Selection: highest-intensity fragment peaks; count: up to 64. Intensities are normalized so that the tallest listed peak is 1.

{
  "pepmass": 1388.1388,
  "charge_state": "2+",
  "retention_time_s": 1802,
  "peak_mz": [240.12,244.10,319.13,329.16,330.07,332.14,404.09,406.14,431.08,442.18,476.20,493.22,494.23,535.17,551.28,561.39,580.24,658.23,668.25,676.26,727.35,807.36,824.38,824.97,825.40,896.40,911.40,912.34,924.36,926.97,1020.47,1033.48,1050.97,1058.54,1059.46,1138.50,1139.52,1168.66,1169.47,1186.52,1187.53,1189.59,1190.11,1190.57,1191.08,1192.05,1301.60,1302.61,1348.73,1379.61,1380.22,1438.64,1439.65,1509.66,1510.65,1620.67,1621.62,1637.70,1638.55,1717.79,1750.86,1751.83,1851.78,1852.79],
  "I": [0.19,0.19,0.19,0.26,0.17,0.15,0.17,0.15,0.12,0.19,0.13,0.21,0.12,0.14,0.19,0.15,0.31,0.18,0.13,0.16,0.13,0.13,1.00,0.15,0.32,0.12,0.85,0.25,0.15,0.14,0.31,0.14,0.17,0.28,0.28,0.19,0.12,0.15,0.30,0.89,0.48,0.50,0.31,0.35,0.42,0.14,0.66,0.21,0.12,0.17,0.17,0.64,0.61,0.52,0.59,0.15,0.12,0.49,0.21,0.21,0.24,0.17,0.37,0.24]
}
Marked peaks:
824.38 → y8
1186.52 → y11
911.40 → y9
1301.60 → y12
1438.64 → y13
1439.65 → y13+i
1510.65 → y14+i
1509.66 → y14
1637.70 → y15
1187.53 → y11+i
1851.78 → y17
580.24 → y6
1169.47 → y11-NH3
1058.54 → y10
329.16 → b3
912.34 → y9+i
1852.79 → y17+i
1750.86 → y16
1638.55 → y15+i
493.22 → y5
1717.79 → b15
1302.61 → y12+i
240.12 → b2-H2O
319.13 → y3
1138.50 → b10
442.18 → b4-H2O
658.23 → b6-H2O
1050.97 → y19^2
1751.83 → y16+i
676.26 → b6
1620.67 → y15-NH3
561.39 → b5
924.36 → b8
406.14 → y4
807.36 → y8-NH3
476.20 → y5-NH3
727.35 → y7
1621.62 → y15-NH3+i
896.40 → a8
1139.52 → b10+i
Possible identities:
* EKAMTDTFTLQAHDQFSPFSSSSGR (99%)
Calculated mass: 2774.2606 Da
Share of listed intensity explained: 71%
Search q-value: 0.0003
From protein: Methylcrotonoyl-CoA carboxylase subunit alpha, mitochondrial (MCCC1, Q96RQ3)
Position in protein: 519-543
Order not shown by the fragments: E1-A3, M4-T5, T7-F8, S23-R25

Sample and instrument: organism=Homo sapiens. Conditions of this sample: strain: HEK293A; material: cells; genotype: co-transfected NTD-RRP1B and CTD-PP1g split TurboID; treatment: biotin labeling; time: 4 h biotin labeling; extract: streptavidin affinity purification, on-bead digestion. Digestion protease: trypsin. The mass spectrometer used was LTQ Orbitrap, with HCD as the fragmentation method. Low-resolution MS/MS; allow 0.5 m/z on fragment masses.